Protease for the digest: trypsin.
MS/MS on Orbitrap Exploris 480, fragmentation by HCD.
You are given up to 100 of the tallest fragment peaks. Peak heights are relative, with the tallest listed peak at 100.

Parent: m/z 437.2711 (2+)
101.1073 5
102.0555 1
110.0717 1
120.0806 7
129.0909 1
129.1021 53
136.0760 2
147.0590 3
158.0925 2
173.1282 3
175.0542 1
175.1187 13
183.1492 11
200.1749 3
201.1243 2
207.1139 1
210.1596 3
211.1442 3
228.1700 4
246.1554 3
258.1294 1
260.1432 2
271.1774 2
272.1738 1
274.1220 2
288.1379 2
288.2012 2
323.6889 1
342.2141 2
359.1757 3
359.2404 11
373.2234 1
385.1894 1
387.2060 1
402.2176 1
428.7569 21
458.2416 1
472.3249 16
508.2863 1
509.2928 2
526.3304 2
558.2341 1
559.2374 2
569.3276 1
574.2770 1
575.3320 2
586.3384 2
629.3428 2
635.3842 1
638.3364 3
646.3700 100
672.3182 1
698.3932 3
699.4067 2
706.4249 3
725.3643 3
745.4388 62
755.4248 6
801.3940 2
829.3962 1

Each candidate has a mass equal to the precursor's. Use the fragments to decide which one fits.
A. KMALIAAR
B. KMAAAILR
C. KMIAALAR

Chosen: B (KMAAAILR).

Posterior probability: 90%
Also possible: KMAAIALR [5%]
Fragment assignments (top candidate): 175.12 -> y1, 288.20 -> y2, 472.32 -> y4, 745.44 -> y7, 373.22 -> y7^2, 260.14 -> b2, 402.22 -> b4, 586.34 -> b6, 158.09 -> y1-NH3, 271.18 -> y2-NH3, 526.33 -> y5-NH3, 385.19 -> b4-NH3, 101.11 -> a1, 428.76 -> precursor-NH3^2, 274.12 -> internal-MAA